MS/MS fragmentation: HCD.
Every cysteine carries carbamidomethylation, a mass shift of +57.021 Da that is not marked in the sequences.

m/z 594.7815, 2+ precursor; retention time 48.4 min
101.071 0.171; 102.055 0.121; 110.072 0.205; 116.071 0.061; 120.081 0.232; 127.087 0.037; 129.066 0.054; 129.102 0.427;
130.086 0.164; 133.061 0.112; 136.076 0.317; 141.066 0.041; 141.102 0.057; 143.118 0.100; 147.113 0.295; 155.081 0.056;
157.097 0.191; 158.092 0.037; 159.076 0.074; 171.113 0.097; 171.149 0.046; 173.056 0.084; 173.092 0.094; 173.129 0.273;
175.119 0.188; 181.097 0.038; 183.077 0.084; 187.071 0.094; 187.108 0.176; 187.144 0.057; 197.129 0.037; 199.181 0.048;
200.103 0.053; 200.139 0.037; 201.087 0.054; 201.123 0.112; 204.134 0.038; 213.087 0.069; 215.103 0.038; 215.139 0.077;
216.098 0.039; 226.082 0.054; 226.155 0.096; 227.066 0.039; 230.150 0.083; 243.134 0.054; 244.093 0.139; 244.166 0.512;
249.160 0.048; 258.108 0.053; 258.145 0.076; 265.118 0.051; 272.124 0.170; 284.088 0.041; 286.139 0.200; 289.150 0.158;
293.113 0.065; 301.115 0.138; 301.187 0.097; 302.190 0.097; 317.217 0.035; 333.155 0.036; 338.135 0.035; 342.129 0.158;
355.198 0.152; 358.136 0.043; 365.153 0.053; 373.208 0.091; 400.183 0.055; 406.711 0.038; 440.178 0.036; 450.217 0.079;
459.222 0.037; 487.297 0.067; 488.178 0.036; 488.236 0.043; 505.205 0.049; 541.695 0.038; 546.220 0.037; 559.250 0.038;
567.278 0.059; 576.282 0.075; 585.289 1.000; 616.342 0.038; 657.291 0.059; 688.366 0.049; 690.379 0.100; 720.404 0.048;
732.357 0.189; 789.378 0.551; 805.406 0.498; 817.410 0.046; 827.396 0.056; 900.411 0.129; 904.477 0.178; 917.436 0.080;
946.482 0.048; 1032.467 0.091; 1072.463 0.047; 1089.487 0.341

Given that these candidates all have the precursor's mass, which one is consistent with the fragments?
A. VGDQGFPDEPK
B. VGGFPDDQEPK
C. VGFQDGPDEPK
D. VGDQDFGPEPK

VGDQGFPDEPK, labeled A. Matched b and y fragment ions: 14 for A, 6 for B, 8 for C and 11 for D.

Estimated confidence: near certain
Ion assignments: 101.071 = imm Q | 102.055 = imm E | 120.081 = imm F | 129.102 = a2+ | 130.086 = y1-NH3+ | 147.113 = y1+ | 157.097 = b2+ | 173.056 = int(GD) | 213.087 = int(PD) | 216.098 = int(DQ-CO) | 226.155 = y2-H2O+ | 244.093 = int(DQ) | 244.166 = y2+ | 272.124 = b3+ | 301.115 = int(GDQ) | 333.155 = int(QGF) | 342.129 = int(PDE) | 355.198 = y3-H2O+ | 358.136 = int(GDQG) | 373.208 = y3+ | 400.183 = b4+ | 440.178 = b5-NH3+ | 450.217 = y8-H2O++ | 459.222 = y8++ | 488.236 = y4+ | 567.278 = y5-H2O+ | 585.289 = y5+ | 732.357 = y6+ | 789.378 = y7+ | 900.411 = y8-NH3+ | 917.436 = y8+ | 1032.467 = y9+ | 1072.463 = y10-NH3+ | 1089.487 = y10+